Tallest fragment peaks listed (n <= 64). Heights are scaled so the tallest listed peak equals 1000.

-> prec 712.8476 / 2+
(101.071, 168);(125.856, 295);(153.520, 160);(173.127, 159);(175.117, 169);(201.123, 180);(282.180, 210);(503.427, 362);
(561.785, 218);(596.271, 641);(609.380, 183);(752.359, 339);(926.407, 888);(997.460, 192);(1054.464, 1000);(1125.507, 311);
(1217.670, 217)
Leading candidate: VSLAGAC[+71.0371]GVGGYGSR
Est. probability: 90%
Other candidates: -
Calculated mass: 1423.6878 Da | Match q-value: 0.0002 | Taxon: Homo sapiens | Order not shown by the fragments: V1-L3, G8-V9, G10-S14
Fragment annotation:
(101.071, 168) = unknown;(125.856, 295) = unknown;(153.520, 160) = unknown;(173.127, 159) = internal SL-CO;(175.117, 169) = y1;(201.123, 180) = internal SL;(282.180, 210) = b3-H2O;(503.427, 362) = unknown;
(561.785, 218) = unknown;(596.271, 641) = y6;(609.380, 183) = unknown;(752.359, 339) = y8;(926.407, 888) = y9;(997.460, 192) = y10;(1054.464, 1000) = y11;(1125.507, 311) = y12;
(1217.670, 217) = unknown

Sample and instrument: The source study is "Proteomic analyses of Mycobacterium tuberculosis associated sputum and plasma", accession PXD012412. Species in the dataset: Mycobacterium tuberculosis and Homo sapiens. Conditions of this sample: extract: FASP tryptic digest. The proteins were cleaved with trypsin. Acquired on Q Exactive with HCD.